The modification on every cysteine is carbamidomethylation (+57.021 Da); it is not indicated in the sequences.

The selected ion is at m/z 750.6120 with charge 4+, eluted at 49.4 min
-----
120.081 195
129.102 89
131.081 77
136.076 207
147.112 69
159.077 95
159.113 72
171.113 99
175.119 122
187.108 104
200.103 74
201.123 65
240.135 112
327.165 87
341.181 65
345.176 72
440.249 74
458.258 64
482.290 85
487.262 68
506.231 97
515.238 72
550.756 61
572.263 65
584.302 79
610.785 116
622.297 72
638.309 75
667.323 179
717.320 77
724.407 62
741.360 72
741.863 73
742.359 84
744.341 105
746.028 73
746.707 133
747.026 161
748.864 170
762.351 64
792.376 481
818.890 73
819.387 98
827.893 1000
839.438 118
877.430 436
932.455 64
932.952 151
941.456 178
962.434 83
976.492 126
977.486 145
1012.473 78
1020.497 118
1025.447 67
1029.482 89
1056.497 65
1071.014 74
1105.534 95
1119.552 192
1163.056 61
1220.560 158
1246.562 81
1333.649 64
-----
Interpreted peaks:
m/z 175.119: y(1)+
m/z 482.290: y(4)+
m/z 724.407: y(6)+
m/z 839.438: y(7)+
m/z 976.492: y(8)+
m/z 1105.534: y(9)+
m/z 1220.560: y(10)+
m/z 610.785: y(10)++
m/z 1333.649: y(11)+
m/z 667.323: y(11)++
m/z 748.864: y(12)++
m/z 792.376: y(13)++
m/z 827.893: y(14)++
m/z 877.430: y(15)++
m/z 941.456: y(16)++
m/z 1020.497: y(18)++
m/z 1071.014: y(19)++
m/z 1119.552: y(20)++
m/z 746.707: y(20)+++
m/z 1163.056: y(21)++
m/z 187.108: b(2)+
m/z 345.176: b(4)+
m/z 458.258: b(5)+
m/z 762.351: b(8)+
m/z 1246.562: b(13)+
m/z 818.890: y(14)-H2O++
m/z 819.387: y(14)-NH3++
m/z 932.455: y(16)-H2O++
m/z 932.952: y(16)-NH3++
m/z 240.135: b(3)-H2O+
m/z 327.165: b(4)-H2O+
m/z 440.249: b(5)-H2O+
m/z 744.341: b(8)-H2O+
m/z 1029.482: b(11)-H2O+
m/z 159.113: a(2)+
m/z 131.081: internal-SA-CO
m/z 159.077: internal-SA
m/z 171.113: internal-LG
m/z 200.103: internal-AQ
m/z 201.123: internal-SL
m/z 584.302: internal-PTSAQV
m/z 136.076: imm Y
ID: VSASLGCSPTSAQVASYLDEHDELGHLR, secure
Mods: only the fixed ones
Monoisotopic mass: 2998.4091 Da
Precursor mass error: +3.3 ppm
Share of listed intensity explained: 76%
Bonds covered: 20 of 27
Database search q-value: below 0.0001
Protein match: Kynureninase (KYNU, A0A6A4TGK3)
Location: 16-43
Protein's organism: Scophthalmus maximus

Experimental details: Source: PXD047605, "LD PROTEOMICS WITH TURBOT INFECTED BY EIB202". Source species: Scophthalmus maximus. Conditions of this sample: material: liver lipid droplets; time: 48 hours post-injection; treatment: PBS injection (control). Enzyme: trypsin. MS/MS on Q Exactive HF, fragmentation by HCD.